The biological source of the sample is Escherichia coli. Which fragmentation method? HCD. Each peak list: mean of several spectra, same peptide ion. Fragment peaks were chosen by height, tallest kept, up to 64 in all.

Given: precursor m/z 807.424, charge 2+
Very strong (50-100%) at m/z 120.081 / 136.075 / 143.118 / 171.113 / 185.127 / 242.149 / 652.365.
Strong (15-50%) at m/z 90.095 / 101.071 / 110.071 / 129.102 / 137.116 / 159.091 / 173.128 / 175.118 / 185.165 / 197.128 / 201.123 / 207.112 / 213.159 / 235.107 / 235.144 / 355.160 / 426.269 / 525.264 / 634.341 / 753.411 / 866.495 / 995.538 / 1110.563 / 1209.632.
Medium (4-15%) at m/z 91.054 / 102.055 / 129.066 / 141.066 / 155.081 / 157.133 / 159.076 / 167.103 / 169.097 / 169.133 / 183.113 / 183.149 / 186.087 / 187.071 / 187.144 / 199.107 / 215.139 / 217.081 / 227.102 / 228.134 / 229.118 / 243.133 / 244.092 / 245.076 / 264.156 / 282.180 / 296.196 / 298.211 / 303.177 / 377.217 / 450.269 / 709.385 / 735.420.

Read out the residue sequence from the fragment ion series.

With m/z 807.424 and charge 2+, the precursor has a neutral mass of 1612.833 Da.

Stepping through the y ions from the C-terminus, beginning from water plus a proton (19.018):
y1 185.127: +166.109 = R(+10.01)
y2 298.211: +113.084 = L/I
y3 426.269: +128.058 = Q
y5 652.365: +226.096 = tentatively E + P, order unknown
y6 753.411: +101.046 = T
y7 866.495: +113.084 = L/I
y8 995.538: +129.043 = E
y9 1110.563: +115.025 = D
y10 1209.632: +99.069 = V
Interval from the last y ion to the full peptide (MH+): 404.21 = an open gap

b series, N-terminal residue first, counted from a proton (1.007):
b2 171.113: +170.106 = tentatively A + V, or G + L/I, order unknown
b3 242.149: +71.036 = A

From b 242.149, y 1209.632 and the neutral mass: 163.07 = Y

So far the sequence reads [170.106 Da]AYVDELT[226.096 Da]QLR[Label:13C(6)15N(4)], with masses in place of the unread parts. L stands for leucine or isoleucine, which have the same mass.

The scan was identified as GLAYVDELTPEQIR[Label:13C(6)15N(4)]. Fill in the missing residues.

The gap of 170.106 is GL, calculated 170.106.
The gap of 226.096 is PE, calculated 226.095.
Its calculated mass is 1612.834 Da, and the precursor gives 1612.833.

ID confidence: 0.99
Matched peaks:
185.127 → y1 +R[Label:13C(6)15N(4)]
298.211 → y2 +I
426.269 → y3 +Q
652.365 → y5 +PE
753.411 → y6 +T
866.495 → y7 +L
995.538 → y8 +E
1110.563 → y9 +D
1209.632 → y10 +V
171.113 → b2 +GL
242.149 → b3 +A
143.118 → a2
187.144 → internal LT-CO
197.128 → internal LT-H2O
199.107 → internal TP
207.112 → internal AY-CO
215.139 → internal LT
217.081 → internal DE-CO
227.102 → internal PE
235.107 → internal AY
243.133 → internal EL
245.076 → internal DE
355.160 → internal PEQ
101.071 → imm. Q
102.055 → imm. E
136.075 → imm. Y